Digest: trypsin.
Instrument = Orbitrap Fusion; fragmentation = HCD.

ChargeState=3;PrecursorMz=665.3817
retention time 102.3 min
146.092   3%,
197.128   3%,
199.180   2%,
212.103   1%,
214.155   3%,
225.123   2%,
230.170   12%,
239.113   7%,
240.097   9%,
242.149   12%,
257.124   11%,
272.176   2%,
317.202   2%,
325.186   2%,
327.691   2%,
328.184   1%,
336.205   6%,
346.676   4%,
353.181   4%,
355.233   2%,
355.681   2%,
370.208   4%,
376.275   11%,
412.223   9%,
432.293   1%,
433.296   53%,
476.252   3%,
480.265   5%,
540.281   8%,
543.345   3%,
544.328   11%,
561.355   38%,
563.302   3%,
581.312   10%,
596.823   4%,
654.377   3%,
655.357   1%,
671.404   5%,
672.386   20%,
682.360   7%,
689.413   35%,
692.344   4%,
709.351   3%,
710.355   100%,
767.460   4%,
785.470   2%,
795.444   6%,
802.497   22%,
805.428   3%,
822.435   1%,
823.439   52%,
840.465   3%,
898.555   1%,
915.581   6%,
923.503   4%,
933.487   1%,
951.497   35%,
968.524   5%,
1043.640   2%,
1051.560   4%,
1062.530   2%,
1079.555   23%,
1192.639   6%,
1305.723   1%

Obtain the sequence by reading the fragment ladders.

Precursor record: m/z 665.3817 | charge 3+ | neutral mass 1993.123 Da.

y series read C-terminus first; origin at water plus a proton (19.018):
y1 376.275: +357.257 = K(+229.16)
y2 433.296: +57.021 = G
y3 561.355: +128.059 = Q
y4 689.413: +128.058 = Q
y5 802.497: +113.084 = L/I
y6 915.581: +113.084 = L/I
y7 1043.640: +128.059 = Q
The whole peptide (MH+) lies 950.49 above the last y ion, matching residues not identified by this step

In the b series, reading runs from the N-terminus and begins at a proton (1.007):
b1 317.202: +316.195 = S with the terminal +229.16
b2 480.265: +163.063 = Y
b3 581.312: +101.047 = T
b4 710.355: +129.043 = E
b5 823.439: +113.084 = L/I
b6 951.497: +128.058 = Q
b7 1079.555: +128.058 = Q
b8 1192.639: +113.084 = L/I
b9 1305.723: +113.084 = L/I

Match = [TMT6plex]-SYTEIQQLLQQGK[TMT6plex], mass (calc.) = 1993.125 Da. The ladders do not distinguish L from I.

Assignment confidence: 99%
Matched peaks: 376.275 (y1 +K[TMT6plex]), 433.296 (y2 +G), 561.355 (y3 +Q), 689.413 (y4 +Q), 802.497 (y5 +L), 915.581 (y6 +L), 1043.640 (y7 +Q), 317.202 (b1 +[TMT6plex]-S), 480.265 (b2 +Y), 581.312 (b3 +T), 710.355 (b4 +E), 823.439 (b5 +I), 951.497 (b6 +Q), 1079.555 (b7 +Q), 1192.639 (b8 +L), 1305.723 (b9 +L), 543.345 (y3-H2O), 544.328 (y3-NH3), 671.404 (y4-H2O), 672.386 (y4-NH3), 785.470 (y5-NH3), 898.555 (y6-NH3), 563.302 (b3-H2O), 692.344 (b4-H2O), 805.428 (b5-H2O), 933.487 (b6-H2O), 1062.530 (b7-NH3), 682.360 (a4), 795.444 (a5), 923.503 (a6), 1051.560 (a7), 214.155 (int. IQ-CO), 242.149 (int. IQ), 257.124 (int. QQ), 355.233 (int. QLL), 370.208 (int. IQQ), 230.170 (tag ion)